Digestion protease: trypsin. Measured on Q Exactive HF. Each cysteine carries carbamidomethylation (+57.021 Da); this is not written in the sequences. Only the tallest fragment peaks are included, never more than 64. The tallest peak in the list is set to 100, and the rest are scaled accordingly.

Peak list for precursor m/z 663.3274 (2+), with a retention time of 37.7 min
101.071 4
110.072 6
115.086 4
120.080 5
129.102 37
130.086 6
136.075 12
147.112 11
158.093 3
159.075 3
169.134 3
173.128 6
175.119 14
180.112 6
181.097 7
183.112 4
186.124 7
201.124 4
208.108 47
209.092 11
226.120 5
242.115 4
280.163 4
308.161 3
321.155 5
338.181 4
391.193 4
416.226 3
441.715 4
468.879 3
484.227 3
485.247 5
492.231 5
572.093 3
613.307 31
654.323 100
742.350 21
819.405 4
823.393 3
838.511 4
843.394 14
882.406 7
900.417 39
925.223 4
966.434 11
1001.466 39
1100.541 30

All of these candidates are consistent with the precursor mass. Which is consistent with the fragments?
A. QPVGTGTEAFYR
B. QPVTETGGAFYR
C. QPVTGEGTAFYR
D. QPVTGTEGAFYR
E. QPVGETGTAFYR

Option: D; peptide: QPVTGTEGAFYR.

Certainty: high, 99%
Assigned peaks: p-H2O^2 (654.323); b2-H2O (208.108); y8 (900.417); y9 (1001.466); y5 (613.307); y10 (1100.541); y6 (742.350); y1 (175.119); y7 (843.394); imm(Y) (136.075); b2-NH3 (209.092); y8-H2O (882.406); internal VT-CO (173.128); y2-NH3 (321.155); y9-H2O^2 (492.231); y3 (485.247); b2 (226.120); imm(F) (120.080); internal VT-H2O (183.112); internal VT (201.124); a1 (101.071); y8-H2O^2 (441.715); y2 (338.181); b9-H2O (823.393); b3-NH3 (308.161); internal TG (159.075); y1-NH3 (158.093)